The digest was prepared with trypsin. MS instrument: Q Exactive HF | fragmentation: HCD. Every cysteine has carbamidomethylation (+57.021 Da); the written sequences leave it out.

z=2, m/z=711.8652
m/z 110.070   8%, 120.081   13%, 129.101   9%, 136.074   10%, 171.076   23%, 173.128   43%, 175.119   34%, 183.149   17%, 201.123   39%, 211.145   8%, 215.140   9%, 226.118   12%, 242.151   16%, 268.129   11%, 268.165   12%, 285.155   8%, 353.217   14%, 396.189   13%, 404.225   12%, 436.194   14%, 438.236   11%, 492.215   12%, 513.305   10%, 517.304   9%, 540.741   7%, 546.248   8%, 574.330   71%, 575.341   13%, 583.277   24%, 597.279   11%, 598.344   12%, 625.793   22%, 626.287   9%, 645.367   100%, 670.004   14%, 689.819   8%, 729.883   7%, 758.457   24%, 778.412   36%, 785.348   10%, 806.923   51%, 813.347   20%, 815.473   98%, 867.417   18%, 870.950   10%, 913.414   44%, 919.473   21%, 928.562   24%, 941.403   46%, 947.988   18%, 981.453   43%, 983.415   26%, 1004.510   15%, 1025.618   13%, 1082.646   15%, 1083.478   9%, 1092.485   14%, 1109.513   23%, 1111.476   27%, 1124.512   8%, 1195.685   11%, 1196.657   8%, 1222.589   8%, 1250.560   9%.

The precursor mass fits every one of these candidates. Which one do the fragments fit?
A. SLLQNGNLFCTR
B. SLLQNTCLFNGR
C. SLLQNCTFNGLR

Choice A, SLLQNGNLFCTR. Matches among the b and y ions: 8 for A, 6 for B and 6 for C.

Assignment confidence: 0.99
Peaks accounted for: 120.081 = imm(F), 173.128 = a2, 175.119 = y1, 201.123 = b2, 285.155 = int. GNL, 436.194 = y3, 546.248 = y9-H2O^2, 583.277 = y4, 867.417 = y7, 981.453 = y8, 1092.485 = y9-NH3, 1109.513 = y9, 1222.589 = y10